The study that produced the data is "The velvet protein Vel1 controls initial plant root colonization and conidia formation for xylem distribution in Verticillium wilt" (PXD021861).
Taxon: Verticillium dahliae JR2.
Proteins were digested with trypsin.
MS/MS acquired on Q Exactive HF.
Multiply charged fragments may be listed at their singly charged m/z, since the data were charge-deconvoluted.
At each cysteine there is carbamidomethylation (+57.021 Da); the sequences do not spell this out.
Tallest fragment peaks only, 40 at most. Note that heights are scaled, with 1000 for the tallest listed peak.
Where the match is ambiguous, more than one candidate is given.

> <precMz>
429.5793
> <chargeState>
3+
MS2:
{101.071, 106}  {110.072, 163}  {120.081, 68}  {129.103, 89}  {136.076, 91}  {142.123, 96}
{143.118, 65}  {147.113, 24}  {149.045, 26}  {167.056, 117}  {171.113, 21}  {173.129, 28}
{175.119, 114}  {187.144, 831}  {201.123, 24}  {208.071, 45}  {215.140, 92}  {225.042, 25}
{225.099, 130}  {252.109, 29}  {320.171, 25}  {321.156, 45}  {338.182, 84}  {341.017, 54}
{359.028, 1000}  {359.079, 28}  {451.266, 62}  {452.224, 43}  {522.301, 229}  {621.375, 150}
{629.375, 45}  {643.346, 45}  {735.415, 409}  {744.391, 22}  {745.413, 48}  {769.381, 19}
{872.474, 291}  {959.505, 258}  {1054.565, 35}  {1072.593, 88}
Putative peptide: TIISHNVAIYR - 99%
Mods: none
Backbone bonds with an ion: 9 of 10
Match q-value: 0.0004
Protein: NADH-cytochrome b5 reductase (BJF96_g1650, A0A2J8FCR7)
Residues: 71-81
Organism: Verticillium dahliae
Observed mass: 1285.716 Da
Residues whose order the peaks leave open: T1-I2
Assignments: 175.119 y1, 338.182 y2, 451.266 y3, 522.301 y4, 621.375 y5, 735.415 y6, 872.474 y7, 959.505 y8, 1072.593 y9, 215.140 b2, 320.171 y2-H2O, 321.156 y2-NH3, 187.144 a2, 143.118 int. VA-CO, 171.113 int. VA, 173.129 int. IS-CO, 201.123 int. IS, 225.099 int. SH, 252.109 int. HN, 452.224 int. ISHN, 110.072 imm(H), 136.076 imm(Y)